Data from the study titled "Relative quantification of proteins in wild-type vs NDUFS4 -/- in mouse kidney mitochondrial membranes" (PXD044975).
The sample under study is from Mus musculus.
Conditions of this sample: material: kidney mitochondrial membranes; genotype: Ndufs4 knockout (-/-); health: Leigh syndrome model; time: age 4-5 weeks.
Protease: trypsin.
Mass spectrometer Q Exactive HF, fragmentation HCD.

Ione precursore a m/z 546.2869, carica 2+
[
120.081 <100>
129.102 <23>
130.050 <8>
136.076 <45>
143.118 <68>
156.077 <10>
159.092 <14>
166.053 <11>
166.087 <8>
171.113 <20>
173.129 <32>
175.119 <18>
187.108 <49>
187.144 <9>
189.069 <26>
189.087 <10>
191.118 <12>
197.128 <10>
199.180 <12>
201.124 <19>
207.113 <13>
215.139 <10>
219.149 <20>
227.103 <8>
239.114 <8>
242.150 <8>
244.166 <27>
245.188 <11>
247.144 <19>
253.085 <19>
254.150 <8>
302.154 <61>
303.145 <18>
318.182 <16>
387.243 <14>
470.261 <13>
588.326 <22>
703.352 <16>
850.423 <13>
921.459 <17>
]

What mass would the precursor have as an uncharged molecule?
A neutral mass of 1090.559 Da follows from (m/z − 1.00728) × 2.

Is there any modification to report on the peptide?
No modification to report.

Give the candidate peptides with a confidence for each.
#1 GIAFDWINR - very strong

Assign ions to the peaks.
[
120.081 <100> [F immonium]
129.102 <23> [unknown]
130.050 <8> [unknown]
136.076 <45> [unknown]
143.118 <68> [a2]
156.077 <10> [unknown]
159.092 <14> [W immonium]
166.053 <11> [unknown]
166.087 <8> [unknown]
171.113 <20> [b2]
173.129 <32> [unknown]
175.119 <18> [y1]
187.108 <49> [unknown]
187.144 <9> [unknown]
189.069 <26> [unknown]
189.087 <10> [unknown]
191.118 <12> [unknown]
197.128 <10> [unknown]
199.180 <12> [unknown]
201.124 <19> [unknown]
207.113 <13> [unknown]
215.139 <10> [unknown]
219.149 <20> [unknown]
227.103 <8> [unknown]
239.114 <8> [unknown]
242.150 <8> [b3]
244.166 <27> [unknown]
245.188 <11> [unknown]
247.144 <19> [unknown]
253.085 <19> [unknown]
254.150 <8> [unknown]
302.154 <61> [unknown]
303.145 <18> [unknown]
318.182 <16> [unknown]
387.243 <14> [unknown]
470.261 <13> [unknown]
588.326 <22> [y4]
703.352 <16> [y5]
850.423 <13> [y6]
921.459 <17> [y7]
]